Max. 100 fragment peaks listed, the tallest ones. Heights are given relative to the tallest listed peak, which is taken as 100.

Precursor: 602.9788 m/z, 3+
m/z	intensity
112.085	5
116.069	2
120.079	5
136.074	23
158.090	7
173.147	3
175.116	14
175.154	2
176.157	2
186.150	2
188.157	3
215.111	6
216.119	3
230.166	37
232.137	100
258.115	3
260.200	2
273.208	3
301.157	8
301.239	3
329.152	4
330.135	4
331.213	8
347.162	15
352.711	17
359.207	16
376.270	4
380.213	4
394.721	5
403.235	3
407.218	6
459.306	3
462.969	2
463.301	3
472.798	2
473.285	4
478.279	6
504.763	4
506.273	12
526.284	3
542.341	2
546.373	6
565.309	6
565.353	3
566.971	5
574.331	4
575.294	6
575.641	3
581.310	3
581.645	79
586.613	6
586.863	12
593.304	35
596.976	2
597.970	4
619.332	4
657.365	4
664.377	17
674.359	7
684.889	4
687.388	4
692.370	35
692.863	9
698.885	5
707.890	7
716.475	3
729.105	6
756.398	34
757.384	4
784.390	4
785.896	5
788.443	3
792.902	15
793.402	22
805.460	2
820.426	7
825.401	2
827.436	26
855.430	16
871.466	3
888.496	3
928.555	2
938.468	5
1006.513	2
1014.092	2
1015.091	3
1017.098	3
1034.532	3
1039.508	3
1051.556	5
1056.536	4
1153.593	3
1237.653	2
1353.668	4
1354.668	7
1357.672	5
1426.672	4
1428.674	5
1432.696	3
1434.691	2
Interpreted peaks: y1 +R = 175.116; y2 +G = 232.137; y3 +D = 347.162; y4++ +K[TMT6plex] = 352.711; y5 +T = 805.460; y5++ = 403.235; b1 +[TMT6plex]-E = 359.207; b2 +F = 506.273; b3 +S = 593.304; b4 +V = 692.370; b5 +Y = 855.430; y1-NH3 = 158.090; y2-NH3 = 215.111; y3-H2O = 329.152; y3-NH3 = 330.135; y4-NH3 = 687.388; y5-NH3++ = 394.721; y6-CH4SO = 888.496; y7-CH4SO = 1051.556; y9-CH4SO = 1237.653; b3-H2O = 575.294; b4-H2O = 674.359; b6-CH4SO = 938.468; b7-CH4SO = 1039.508; a1 = 331.213; a2 = 478.279; a3 = 565.309; a4 = 664.377; a5 = 827.436; precursor-CH4SO+++ = 581.645; precursor-H2O+++ = 596.976; int TK[TMT6plex] = 459.306; int K[TMT6plex]D = 473.285; int TK[TMT6plex]D = 574.331; imm R-NH3 = 112.085; imm F = 120.079; imm Y = 136.074; tag ion = 230.166
Top hit: [TMT6plex]-EFSVYM[Oxidation]TK[TMT6plex]DGR, very strong
Mods: a TMT 6/10/11-plex tag on the N-terminus, oxidation on M6 and a TMT 6/10/11-plex tag on K8
Formula: C74[13C]8H129N17[15N]2O24S
Error: -13.4 ppm
Matched intensity: 65%
Bond coverage: 10 of 10
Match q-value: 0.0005
Organism: Mus musculus

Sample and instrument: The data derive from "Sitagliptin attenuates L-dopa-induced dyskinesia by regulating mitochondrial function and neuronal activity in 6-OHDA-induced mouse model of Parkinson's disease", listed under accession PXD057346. The sample is from Mus musculus. Sample details: run type: fraction series; material: striatum; mixed conditions: vehicle + L-dopa and sitagliptin + L-dopa; fraction: fraction 01. Proteins were subjected to digestion with trypsin. Fragmentation by HCD; spectra measured on Orbitrap Exploris 240.